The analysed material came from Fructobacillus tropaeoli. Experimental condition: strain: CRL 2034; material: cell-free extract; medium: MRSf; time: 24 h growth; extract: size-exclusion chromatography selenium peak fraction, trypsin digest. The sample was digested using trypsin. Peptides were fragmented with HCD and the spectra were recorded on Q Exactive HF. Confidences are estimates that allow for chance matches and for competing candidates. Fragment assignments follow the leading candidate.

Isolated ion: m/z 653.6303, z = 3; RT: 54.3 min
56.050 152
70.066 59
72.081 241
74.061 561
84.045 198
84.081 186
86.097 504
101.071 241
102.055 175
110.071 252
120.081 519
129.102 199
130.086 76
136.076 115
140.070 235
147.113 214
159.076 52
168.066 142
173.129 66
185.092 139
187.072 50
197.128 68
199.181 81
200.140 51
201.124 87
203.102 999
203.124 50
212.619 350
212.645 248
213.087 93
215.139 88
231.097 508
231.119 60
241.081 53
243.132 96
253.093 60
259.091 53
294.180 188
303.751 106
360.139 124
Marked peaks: 147.113 (y1+ +K) | 74.061 (y1++) | 294.180 (y2+ +F) | 231.097 (b2+ +TE) | 360.139 (b3+ +E) | 129.102 (y1-H2O+) | 130.086 (y1-NH3+) | 213.087 (b2-H2O+) | 203.102 (a2+) | 215.139 (int(EL-CO)) | 241.081 (int(EE-H2O)) | 243.132 (int(EL)) | 253.093 (int(DH)) | 259.091 (int(EE)) | 84.045 (imm(E-H2O)) | 84.081 (imm(K-NH3)) | 86.097 (imm(L/I)) | 101.071 (imm(Q)) | 102.055 (imm(E)) | 110.071 (imm(H)) | 120.081 (imm(F))
Candidates, best first: {"TEELFDHTSSNFEQFK": "strong, 90%"}
Modified residues: none
Elemental formula: C87H123N21O31
Theoretical neutral mass: 1957.8694 Da
Share of listed intensity explained: 70%
Bond coverage: 4 of 15
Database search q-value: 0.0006
From protein: Large-conductance mechanosensitive channel (MscL) (R53137_KAKDMLNK_00265, A0ABN9YL26)
Location: 39-54
Observed mass: 1957.869 Da